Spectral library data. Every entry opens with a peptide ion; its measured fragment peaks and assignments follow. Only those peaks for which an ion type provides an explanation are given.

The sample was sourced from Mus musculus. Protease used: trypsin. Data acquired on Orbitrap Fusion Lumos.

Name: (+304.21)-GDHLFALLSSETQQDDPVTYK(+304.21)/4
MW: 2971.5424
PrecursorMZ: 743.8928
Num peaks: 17
120.080 12 immonium F
136.075 10 immonium Y
305.214 30 whole tag
451.319 86 y1
477.262 11 b2
614.321 49 b3
614.383 26 y2
715.430 39 y3
727.405 45 b4
846.479 9 a5
874.474 40 b5
911.553 9 y5
945.511 100 b6
1030.599 9 a7
1058.596 41 b7
1171.677 13 b8
1240.699 10 b9-H2O
Estimated probability: 0.99

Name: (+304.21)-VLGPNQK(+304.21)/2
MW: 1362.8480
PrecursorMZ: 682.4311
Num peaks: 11
305.214 65 whole tag
376.287 56 a1
404.282 100 b1
451.320 36 y1
517.366 28 b2
574.388 23 b3
579.377 11 y2
785.482 10 b5
790.473 23 y4
847.494 35 y5
960.577 32 y6
Estimated probability: 0.99

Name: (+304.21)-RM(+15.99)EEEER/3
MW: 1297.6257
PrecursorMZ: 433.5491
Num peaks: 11
112.087 15 immonium R-NH3
158.092 21 y1-NH3
175.119 100 y1
231.161 10 b1 2+
304.161 69 y2
305.214 21 whole tag
544.236 10 y4-H2O
562.246 27 y4
673.277 19 y5-H2O
691.288 22 y5
774.326 46 y6-CH4SO
Estimated probability: 0.99

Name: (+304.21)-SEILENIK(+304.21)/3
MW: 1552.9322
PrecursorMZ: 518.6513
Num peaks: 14
305.214 21 whole tag
392.246 14 b1
451.320 100 y1
493.294 7 a2
521.289 69 b2
564.404 25 y2
606.378 15 a3
634.373 79 b3
661.422 6 y3-NH3
678.447 10 y3
747.457 27 b4
790.463 7 y4-NH3
876.499 16 b5
990.542 8 b6
Estimated probability: 0.99